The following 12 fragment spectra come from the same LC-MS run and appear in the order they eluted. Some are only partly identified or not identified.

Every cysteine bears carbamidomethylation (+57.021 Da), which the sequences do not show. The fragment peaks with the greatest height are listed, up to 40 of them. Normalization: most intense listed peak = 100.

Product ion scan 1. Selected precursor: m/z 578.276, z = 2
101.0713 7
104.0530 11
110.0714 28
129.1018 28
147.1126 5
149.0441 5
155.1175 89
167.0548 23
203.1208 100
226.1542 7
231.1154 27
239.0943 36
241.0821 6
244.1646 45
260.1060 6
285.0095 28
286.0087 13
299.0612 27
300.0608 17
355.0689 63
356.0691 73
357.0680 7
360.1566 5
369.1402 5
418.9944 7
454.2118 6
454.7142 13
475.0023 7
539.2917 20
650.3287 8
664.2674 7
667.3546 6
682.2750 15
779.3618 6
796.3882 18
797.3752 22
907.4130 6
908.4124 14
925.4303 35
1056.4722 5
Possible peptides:
1. VMQ(+0.98)EQGTHPK - 85%
2. VMQEQ(+0.98)GTHPK - 10%
Too few site-determining ions to place the modification firmly.
Interpreted peaks under the best match: 101.0713 is imm Q, 104.0530 is imm M, 110.0714 is imm H, 129.1018 is y(1)-H2O, 147.1126 is y(1), 203.1208 is a(2), 226.1542 is y(2)-H2O, 231.1154 is b(2), 244.1646 is y(2), 360.1566 is b(3), 454.2118 is y(8)-H2O^2, 454.7142 is y(8)-NH3^2, 539.2917 is y(5), 650.3287 is y(6)-NH3, 667.3546 is y(6), 779.3618 is y(7)-NH3, 796.3882 is y(7), 907.4130 is y(8)-H2O, 908.4124 is y(8)-NH3, 925.4303 is y(8), 1056.4722 is y(9)

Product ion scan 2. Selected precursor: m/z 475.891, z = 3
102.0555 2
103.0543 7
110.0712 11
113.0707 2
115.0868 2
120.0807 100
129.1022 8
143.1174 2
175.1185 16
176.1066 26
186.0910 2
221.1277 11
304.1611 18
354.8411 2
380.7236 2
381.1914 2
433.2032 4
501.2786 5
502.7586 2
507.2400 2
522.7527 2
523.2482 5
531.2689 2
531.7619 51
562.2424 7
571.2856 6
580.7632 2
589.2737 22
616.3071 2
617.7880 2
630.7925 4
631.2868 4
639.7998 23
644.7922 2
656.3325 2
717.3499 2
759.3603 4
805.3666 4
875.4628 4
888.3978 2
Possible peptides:
1. FTDTRKDEQ(+0.98)ER - 99%
Interpreted peaks: 102.0555 is imm E, 120.0807 is imm F, 175.1185 is y(1), 221.1277 is a(2), 304.1611 is y(2), 354.8411 is y(8)^3, 433.2032 is y(3), 501.2786 is int DTRK, 522.7527 is y(8)-H2O^2, 523.2482 is y(8)-NH3^2, 531.7619 is y(8)^2, 562.2424 is y(4), 580.7632 is y(9)-NH3^2, 589.2737 is y(9)^2, 630.7925 is y(10)-H2O^2, 631.2868 is y(10)-NH3^2, 639.7998 is y(10)^2, 805.3666 is y(6)

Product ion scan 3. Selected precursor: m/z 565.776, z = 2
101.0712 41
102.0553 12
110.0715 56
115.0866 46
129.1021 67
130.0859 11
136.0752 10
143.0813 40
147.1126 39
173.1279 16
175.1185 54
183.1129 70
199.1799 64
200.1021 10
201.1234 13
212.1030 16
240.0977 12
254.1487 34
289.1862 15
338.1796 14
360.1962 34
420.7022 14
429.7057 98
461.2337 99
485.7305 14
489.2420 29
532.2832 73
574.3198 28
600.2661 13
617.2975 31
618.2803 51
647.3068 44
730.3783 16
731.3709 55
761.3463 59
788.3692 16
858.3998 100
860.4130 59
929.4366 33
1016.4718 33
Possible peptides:
1. AAQELQ(+0.98)EGQR - 95%
Interpreted peaks: 101.0712 is imm Q, 102.0553 is imm E, 115.0866 is a(2), 143.0813 is b(2), 175.1185 is y(1), 360.1962 is y(3), 485.7305 is y(8)-H2O^2, 489.2420 is y(4), 600.2661 is y(5)-H2O, 618.2803 is y(5), 731.3709 is y(6), 860.4130 is y(7)

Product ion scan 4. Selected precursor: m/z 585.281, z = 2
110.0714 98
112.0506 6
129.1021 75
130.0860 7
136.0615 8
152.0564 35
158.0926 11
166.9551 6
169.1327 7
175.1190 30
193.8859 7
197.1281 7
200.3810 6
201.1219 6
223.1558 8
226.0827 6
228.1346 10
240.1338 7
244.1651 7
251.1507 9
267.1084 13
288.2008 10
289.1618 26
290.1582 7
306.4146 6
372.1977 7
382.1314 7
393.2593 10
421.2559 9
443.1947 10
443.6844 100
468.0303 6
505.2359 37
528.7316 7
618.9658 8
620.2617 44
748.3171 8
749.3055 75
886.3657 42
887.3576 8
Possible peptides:
1. LGIHEDSQ(+0.98)NR - 95%
Interpreted peaks: 110.0714 is imm H, 158.0926 is y(1)-NH3, 175.1190 is y(1), 223.1558 is int IH-CO, 251.1507 is int IH, 267.1084 is int HE, 289.1618 is y(2), 393.2593 is a(4), 421.2559 is b(4), 443.6844 is y(7)^2, 505.2359 is y(4), 620.2617 is y(5), 749.3055 is y(6), 886.3657 is y(7)

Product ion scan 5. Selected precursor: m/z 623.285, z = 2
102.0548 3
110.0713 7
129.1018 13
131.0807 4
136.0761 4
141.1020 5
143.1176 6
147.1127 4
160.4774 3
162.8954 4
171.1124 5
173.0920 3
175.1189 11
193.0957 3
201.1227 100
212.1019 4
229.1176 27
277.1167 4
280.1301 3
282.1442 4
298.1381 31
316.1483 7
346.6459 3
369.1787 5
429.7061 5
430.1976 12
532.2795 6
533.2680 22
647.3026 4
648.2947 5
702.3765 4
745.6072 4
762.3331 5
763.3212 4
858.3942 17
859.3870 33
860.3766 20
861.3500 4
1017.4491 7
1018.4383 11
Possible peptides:
1. DISAPNDGTAQ(+0.98)R - 85%
2. DISAPN(+0.98)DGTAQR - 10%
Too few site-determining ions to place the modification firmly.
Interpreted peaks under the best match: 173.0920 is int TA, 175.1189 is y(1), 201.1227 is a(2), 212.1019 is int PN, 229.1176 is b(2), 298.1381 is b(3)-H2O, 316.1483 is b(3), 369.1787 is b(4)-H2O, 430.1976 is y(8)^2, 533.2680 is y(5), 648.2947 is y(6), 762.3331 is y(7), 859.3870 is y(8), 1017.4491 is y(10)

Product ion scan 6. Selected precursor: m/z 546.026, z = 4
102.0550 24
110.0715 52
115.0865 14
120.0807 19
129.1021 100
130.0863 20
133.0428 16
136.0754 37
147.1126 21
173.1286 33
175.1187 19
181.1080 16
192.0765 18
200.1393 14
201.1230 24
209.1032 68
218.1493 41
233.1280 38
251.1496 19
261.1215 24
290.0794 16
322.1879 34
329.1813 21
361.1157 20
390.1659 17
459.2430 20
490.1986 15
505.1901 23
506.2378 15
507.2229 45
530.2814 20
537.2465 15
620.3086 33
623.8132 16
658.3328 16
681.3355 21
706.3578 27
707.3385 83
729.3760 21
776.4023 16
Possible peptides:
1. AHLHAQAKPYEN(+0.98)ISLCQ(+0.98)AK - 80%
2. AHLHAQAKPYENISLCQ(+0.98)AK picked at isotope +1 - 15%
The 1 Da shift has two readings: isotope or deamidation.
Interpreted peaks under the best match: 102.0550 is imm E, 110.0715 is imm H, 129.1021 is y(1)-H2O, 130.0863 is y(1)-NH3, 133.0428 is imm C(cam), 136.0754 is imm Y, 147.1126 is y(1), 181.1080 is a(2), 200.1393 is y(2)-H2O, 201.1230 is y(2)-NH3, 209.1032 is b(2), 218.1493 is y(2), 233.1280 is int PY-CO, 251.1496 is int HL, 261.1215 is int PY, 290.0794 is int CQ(+0.98), 322.1879 is b(3), 329.1813 is y(3)-H2O, 361.1157 is int CQ(+0.98)A, 390.1659 is int PYE, 459.2430 is b(4), 490.1986 is y(4)-NH3, 505.1901 is int PYEN(+0.98), 507.2229 is y(4), 530.2814 is b(5), 620.3086 is y(5), 623.8132 is b(11)^2, 658.3328 is b(6), 681.3355 is b(12)^2, 707.3385 is y(6), 729.3760 is b(7)

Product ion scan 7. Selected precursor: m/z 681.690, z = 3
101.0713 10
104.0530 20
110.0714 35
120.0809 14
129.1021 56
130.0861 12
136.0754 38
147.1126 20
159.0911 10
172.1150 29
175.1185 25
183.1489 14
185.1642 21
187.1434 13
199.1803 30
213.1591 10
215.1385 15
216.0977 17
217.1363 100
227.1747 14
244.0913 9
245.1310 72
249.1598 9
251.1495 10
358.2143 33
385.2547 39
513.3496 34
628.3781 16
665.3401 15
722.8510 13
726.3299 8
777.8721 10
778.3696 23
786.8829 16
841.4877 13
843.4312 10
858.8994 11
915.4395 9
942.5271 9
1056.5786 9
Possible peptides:
1. MILIQDGSQ(+0.98)NTNVDKPLR - 90%
Interpreted peaks: 101.0713 is imm Q, 104.0530 is imm M, 175.1185 is y(1), 199.1803 is int IL-CO, 216.0977 is int NT, 217.1363 is a(2), 227.1747 is int IL, 244.0913 is int QD, 245.1310 is b(2), 358.2143 is b(3), 385.2547 is y(3), 513.3496 is y(4), 628.3781 is y(5), 665.3401 is y(12)^2, 722.8510 is y(13)^2, 777.8721 is y(14)-H2O^2, 778.3696 is y(14)-NH3^2, 786.8829 is y(14)^2, 841.4877 is y(7), 843.4312 is y(15)^2, 942.5271 is y(8), 1056.5786 is y(9)

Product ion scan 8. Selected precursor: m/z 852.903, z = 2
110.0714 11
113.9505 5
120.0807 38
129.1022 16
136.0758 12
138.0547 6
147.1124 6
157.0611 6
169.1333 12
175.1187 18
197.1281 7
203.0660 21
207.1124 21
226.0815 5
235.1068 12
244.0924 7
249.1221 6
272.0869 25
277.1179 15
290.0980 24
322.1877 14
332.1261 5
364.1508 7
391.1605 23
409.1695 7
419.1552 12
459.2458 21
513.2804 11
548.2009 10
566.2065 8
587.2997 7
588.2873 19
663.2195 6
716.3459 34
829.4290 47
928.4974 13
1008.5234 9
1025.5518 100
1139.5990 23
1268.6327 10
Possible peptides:
1. SDSFENPVLQQ(+0.98)HFR - 60%
2. SDSFENPVLQ(+0.98)QHFR - 40%
Too few site-determining ions to place the modification firmly.
Interpreted peaks under the best match: 110.0714 is imm H, 120.0807 is imm F, 169.1333 is int PV-CO, 175.1187 is y(1), 197.1281 is int PV, 203.0660 is b(2), 207.1124 is int SF-CO, 226.0815 is int EN-H2O, 235.1068 is int SF, 244.0924 is int EN, 249.1221 is int FE-CO, 272.0869 is b(3)-H2O, 277.1179 is int FE, 290.0980 is b(3), 322.1877 is y(2), 364.1508 is int SFE, 391.1605 is int FEN, 419.1552 is b(4)-H2O, 459.2458 is y(3), 513.2804 is y(8)^2, 548.2009 is b(5)-H2O, 566.2065 is b(5), 588.2873 is y(4), 663.2195 is b(6)-NH3, 716.3459 is y(5), 829.4290 is y(6), 928.4974 is y(7), 1008.5234 is y(8)-NH3, 1025.5518 is y(8), 1139.5990 is y(9), 1268.6327 is y(10)

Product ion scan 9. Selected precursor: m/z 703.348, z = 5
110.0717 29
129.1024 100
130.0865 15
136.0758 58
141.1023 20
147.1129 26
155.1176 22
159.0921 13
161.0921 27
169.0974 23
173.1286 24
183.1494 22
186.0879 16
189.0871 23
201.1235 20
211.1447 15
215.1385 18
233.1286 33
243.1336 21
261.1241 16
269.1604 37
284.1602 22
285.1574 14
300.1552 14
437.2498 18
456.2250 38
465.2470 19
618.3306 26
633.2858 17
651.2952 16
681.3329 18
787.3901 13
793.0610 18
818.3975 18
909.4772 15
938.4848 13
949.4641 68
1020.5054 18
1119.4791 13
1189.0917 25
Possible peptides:
1. TSLEGYPAGGSLPYSIQTAEKQNWLHSYFHK picked at isotope +3 - 55%
Interpreted peaks: 110.0717 is imm H, 129.1024 is y(1)-H2O, 130.0865 is y(1)-NH3, 136.0758 is imm Y, 147.1129 is y(1), 159.0921 is imm W, 161.0921 is a(2), 186.0879 is int AGG, 189.0871 is b(2), 284.1602 is b(3)-H2O, 300.1552 is int LEG, 633.2858 is b(6)-H2O, 651.2952 is b(6), 681.3329 is y(5), 793.0610 is y(19)^3, 818.3975 is y(6), 1189.0917 is y(19)^2

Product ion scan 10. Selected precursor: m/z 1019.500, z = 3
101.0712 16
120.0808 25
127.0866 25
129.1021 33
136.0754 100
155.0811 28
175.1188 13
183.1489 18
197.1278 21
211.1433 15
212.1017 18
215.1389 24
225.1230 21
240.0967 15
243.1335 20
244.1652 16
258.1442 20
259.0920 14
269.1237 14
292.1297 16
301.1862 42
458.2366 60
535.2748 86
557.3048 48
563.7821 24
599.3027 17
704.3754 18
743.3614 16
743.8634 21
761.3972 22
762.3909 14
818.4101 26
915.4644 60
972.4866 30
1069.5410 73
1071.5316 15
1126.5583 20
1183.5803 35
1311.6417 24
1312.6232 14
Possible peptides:
1. ELEQVCNPIISGLYQGAGGPGPGGFGAQGPK picked at isotope +1 - 60%
2. ELEQVCNPIISGLYQ(+0.98)GAGGPGPGGFGAQGPK - 15%
3. ELEQVCN(+0.98)PIISGLYQGAGGPGPGGFGAQGPK - 10%
Interpreted peaks under the best match: 101.0712 is imm Q, 120.0808 is imm F, 127.0866 is int GP-CO, 129.1021 is y(1)-H2O, 136.0754 is imm Y, 155.0811 is int GP, 183.1489 is int PI-CO, 211.1433 is int PI, 212.1017 is int NP, 215.1389 is a(2), 225.1230 is b(2)-H2O, 243.1335 is b(2), 244.1652 is y(2), 258.1442 is int ISG, 269.1237 is int GGPG, 292.1297 is int YQ, 301.1862 is y(3), 458.2366 is y(10)^2, 535.2748 is y(12)^2, 557.3048 is y(6), 563.7821 is y(13)^2, 599.3027 is b(5), 704.3754 is y(7), 761.3972 is y(8), 818.4101 is y(9), 915.4644 is y(10), 972.4866 is y(11), 1069.5410 is y(12), 1126.5583 is y(13), 1183.5803 is y(14), 1311.6417 is y(16)

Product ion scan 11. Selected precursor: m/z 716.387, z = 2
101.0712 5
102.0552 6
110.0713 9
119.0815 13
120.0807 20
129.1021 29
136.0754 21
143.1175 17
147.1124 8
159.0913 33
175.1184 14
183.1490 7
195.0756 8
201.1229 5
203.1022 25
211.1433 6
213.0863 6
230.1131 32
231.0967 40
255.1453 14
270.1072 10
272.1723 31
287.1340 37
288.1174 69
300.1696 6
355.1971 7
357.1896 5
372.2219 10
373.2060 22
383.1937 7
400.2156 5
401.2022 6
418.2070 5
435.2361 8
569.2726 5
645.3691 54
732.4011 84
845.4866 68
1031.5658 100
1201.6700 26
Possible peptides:
1. TQ(+0.98)GIWLSPLYPR - 98%
Interpreted peaks: 136.0754 is imm Y, 159.0913 is imm W, 175.1184 is y(1), 183.1490 is int PL-CO, 201.1229 is int LS, 203.1022 is a(2), 211.1433 is int PL, 213.0863 is b(2)-H2O, 231.0967 is b(2), 255.1453 is y(2)-NH3, 270.1072 is b(3)-H2O, 272.1723 is y(2), 288.1174 is b(3), 300.1696 is int IW, 357.1896 is int GIW, 373.2060 is a(4), 383.1937 is b(4)-H2O, 401.2022 is b(4), 418.2070 is y(3)-NH3, 435.2361 is y(3), 569.2726 is b(5)-H2O, 645.3691 is y(5), 732.4011 is y(6), 845.4866 is y(7), 1031.5658 is y(8), 1201.6700 is y(10)

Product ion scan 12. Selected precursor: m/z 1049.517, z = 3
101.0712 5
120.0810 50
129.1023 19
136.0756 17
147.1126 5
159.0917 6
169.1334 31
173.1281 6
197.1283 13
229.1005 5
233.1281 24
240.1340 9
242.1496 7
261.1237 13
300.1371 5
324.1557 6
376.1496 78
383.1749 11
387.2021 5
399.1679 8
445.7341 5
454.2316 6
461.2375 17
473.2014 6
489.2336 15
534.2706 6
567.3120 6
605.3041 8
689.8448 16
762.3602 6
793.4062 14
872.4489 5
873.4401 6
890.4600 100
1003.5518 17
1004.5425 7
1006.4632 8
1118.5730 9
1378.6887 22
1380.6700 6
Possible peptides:
1. QKFFAGSQEPMATFPVPYDLPPELYGSK picked at isotope +2 - 50%
2. Q(+0.98)KFFAGSQEPMATFPVPYDLPPELYGSK picked at isotope +1 - 30%
3. QKFFAGSQ(+0.98)EPMATFPVPYDLPPELYGSK picked at isotope +1 - 10%
The 1 Da shift has two readings: isotope or deamidation.
Interpreted peaks under the best match: 101.0712 is a(1), 120.0810 is b(2)-H2O^2, 129.1023 is y(1)-H2O, 136.0756 is imm Y, 147.1126 is y(1), 169.1334 is int PV-CO, 197.1283 is int PV, 229.1005 is int PM, 233.1281 is int PY-CO, 240.1340 is b(2)-NH3, 261.1237 is int PY, 300.1371 is int PMA, 324.1557 is int PPE, 376.1496 is int PYD, 387.2021 is b(3)-NH3, 445.7341 is y(8)^2, 454.2316 is y(4), 489.2336 is int PYDL, 534.2706 is b(4)-NH3, 567.3120 is y(5), 605.3041 is b(5)-NH3, 689.8448 is y(12)^2, 793.4062 is y(7), 872.4489 is y(8)-H2O, 873.4401 is y(8)-NH3, 890.4600 is y(8), 1003.5518 is y(9), 1006.4632 is b(9)-NH3, 1118.5730 is y(10), 1378.6887 is y(12)

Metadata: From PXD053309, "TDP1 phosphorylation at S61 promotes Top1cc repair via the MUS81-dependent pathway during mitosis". Species of origin: Homo sapiens. The study asks how CDK1-dependent phosphorylation of TDP1 at S61 controls repair of trapped topoisomerase 1–DNA complexes during mitosis. Mass spectrometry of anti-FLAG immunoprecipitated FLAG-TDP1 from MCF-7 breast cancer cells was used to identify TDP1 phosphorylation sites, comparing camptothecin-treated and untreated cells. Peptides were generated by digestion with trypsin. Recorded with HCD fragmentation (instrument: Q Exactive).